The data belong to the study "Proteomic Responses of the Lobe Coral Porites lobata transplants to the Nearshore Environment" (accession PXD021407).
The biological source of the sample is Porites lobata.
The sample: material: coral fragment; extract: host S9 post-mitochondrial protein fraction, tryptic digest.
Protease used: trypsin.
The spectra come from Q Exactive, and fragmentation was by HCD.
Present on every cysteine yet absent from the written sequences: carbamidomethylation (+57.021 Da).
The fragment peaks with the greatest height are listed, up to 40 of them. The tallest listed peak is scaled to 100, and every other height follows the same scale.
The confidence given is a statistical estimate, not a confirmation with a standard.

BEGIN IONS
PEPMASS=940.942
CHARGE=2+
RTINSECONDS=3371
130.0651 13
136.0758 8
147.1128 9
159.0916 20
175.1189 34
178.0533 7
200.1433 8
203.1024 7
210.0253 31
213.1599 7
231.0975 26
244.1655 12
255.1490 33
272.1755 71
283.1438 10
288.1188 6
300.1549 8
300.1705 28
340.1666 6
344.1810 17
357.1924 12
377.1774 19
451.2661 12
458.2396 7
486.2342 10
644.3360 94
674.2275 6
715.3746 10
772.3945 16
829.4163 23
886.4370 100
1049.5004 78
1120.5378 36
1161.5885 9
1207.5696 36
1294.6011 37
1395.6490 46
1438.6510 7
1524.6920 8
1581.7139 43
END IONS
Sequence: WLGETSSAYGGGAPGLSDR
Posterior probability: 99%
Close rivals: none in contention
Modifications: none; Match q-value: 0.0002; Protein: Heparanase (PLOB_00025462, A0ABN8NNX0); Species: Porites lobata; Neutral mass: 1879.869 Da; Residues whose order the peaks leave open: W1-L2, P14-L16, S17-D18
Ion assignments: 136.0758 is imm Y | 159.0916 is imm W | 175.1189 is y1 | 203.1024 is internal ET-CO | 231.0975 is internal ET | 272.1755 is a2 | 288.1188 is internal GET | 300.1549 is internal LGE | 300.1705 is b2 | 357.1924 is b3 | 377.1774 is y3 | 458.2396 is a4 | 486.2342 is b4 | 644.3360 is y6 | 715.3746 is y7 | 772.3945 is y8 | 829.4163 is y9 | 886.4370 is y10 | 1049.5004 is y11 | 1120.5378 is y12 | 1207.5696 is y13 | 1294.6011 is y14 | 1395.6490 is y15 | 1524.6920 is y16 | 1581.7139 is y17